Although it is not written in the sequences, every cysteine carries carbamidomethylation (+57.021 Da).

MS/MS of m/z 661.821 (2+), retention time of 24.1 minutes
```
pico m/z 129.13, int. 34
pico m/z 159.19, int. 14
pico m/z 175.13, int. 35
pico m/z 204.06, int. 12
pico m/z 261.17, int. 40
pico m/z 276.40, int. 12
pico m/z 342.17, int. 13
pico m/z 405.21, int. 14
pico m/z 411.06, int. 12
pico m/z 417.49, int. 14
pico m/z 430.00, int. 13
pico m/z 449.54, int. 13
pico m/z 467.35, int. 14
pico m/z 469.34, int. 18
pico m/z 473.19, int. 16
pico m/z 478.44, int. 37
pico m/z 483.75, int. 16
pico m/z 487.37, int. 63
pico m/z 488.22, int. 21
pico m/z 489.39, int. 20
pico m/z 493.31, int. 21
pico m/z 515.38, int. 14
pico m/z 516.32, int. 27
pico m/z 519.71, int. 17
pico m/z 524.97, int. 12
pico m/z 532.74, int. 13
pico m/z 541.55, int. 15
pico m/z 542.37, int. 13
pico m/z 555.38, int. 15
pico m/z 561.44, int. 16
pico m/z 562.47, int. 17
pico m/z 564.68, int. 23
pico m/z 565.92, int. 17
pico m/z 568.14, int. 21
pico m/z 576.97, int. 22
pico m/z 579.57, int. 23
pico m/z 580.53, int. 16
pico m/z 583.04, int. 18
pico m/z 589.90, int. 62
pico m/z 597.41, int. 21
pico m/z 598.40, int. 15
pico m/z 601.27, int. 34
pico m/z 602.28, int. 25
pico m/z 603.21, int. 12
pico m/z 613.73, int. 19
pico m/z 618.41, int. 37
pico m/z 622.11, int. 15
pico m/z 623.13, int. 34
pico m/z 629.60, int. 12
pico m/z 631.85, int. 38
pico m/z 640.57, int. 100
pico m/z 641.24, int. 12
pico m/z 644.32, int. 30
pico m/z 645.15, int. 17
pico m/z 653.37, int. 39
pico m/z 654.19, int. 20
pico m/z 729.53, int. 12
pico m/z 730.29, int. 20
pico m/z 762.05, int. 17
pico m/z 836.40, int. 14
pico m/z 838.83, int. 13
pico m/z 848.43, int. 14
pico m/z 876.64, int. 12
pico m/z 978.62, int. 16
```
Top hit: (carb)-TGGSTFKNPEGGK
Confidence: 75%
Precursor neutral mass: 1321.627 Da
Annotated peaks:
- y5, 487.37
- y12++, 589.90
- y3, 261.17
- y1-H2O, 129.13
- y6, 601.27
- y5 13C, 488.22
- y5-H2O, 469.34
- y11++, 561.44
- b8, 836.40
- y10++, 532.74
- y2, 204.06
- y7, 729.53
- y8, 876.64

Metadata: The sample was prepared from Methylorubrum extorquens PA1. Experimental condition: strain: PA1; material: bacterial cells. Proteolytic enzyme: trypsin. Acquisition: HCD on Orbitrap Fusion. Fragment tolerance: 0.5 m/z.